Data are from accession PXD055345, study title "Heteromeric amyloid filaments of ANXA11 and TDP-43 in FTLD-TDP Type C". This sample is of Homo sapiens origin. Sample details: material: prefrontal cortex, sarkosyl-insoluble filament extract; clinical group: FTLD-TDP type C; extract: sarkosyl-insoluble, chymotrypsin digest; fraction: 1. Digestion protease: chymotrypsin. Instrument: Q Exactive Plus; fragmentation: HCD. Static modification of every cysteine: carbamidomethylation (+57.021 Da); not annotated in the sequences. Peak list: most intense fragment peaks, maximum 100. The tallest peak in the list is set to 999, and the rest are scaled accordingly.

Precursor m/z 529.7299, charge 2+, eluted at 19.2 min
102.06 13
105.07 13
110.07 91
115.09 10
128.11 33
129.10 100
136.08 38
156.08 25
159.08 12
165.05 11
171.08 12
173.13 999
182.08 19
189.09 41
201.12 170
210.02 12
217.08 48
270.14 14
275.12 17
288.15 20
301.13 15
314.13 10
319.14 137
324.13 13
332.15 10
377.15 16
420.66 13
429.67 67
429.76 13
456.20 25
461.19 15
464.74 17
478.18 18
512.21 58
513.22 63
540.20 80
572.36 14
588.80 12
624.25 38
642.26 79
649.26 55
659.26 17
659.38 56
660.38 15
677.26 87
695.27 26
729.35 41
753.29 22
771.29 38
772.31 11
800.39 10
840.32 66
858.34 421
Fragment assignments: y1 (182.08) | y2 (319.14) | y3 (456.20) | y4 (513.22) | y5 (642.26) | y7 (858.34) | y7++ (429.67) | b2 (201.12) | b3 (288.15) | y2-H2O (301.13) | y5-H2O (624.25) | y6-H2O (753.29) | y6-H2O++ (377.15) | y7-H2O (840.32) | y7-H2O++ (420.66) | b3-H2O (270.14) | a2 (173.13) | internal SE-CO (189.09) | internal SE (217.08) | internal HH (275.12) | internal EGH (324.13) | internal GHH (332.15) | internal EGHH (461.19) | immonium E (102.06) | immonium H (110.07) | immonium Y (136.08)
Ranked matches:
  SISEEGHHY - 0.99
Mods: none
Elemental formula: C45H63N13O17
Calculated monoisotopic mass: 1057.4465 Da
Explained intensity: 75%
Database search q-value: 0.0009
Protein's organism: Homo sapiens
Cleavage: one end was not made by the enzyme
Residues whose order the peaks leave open: S1-I2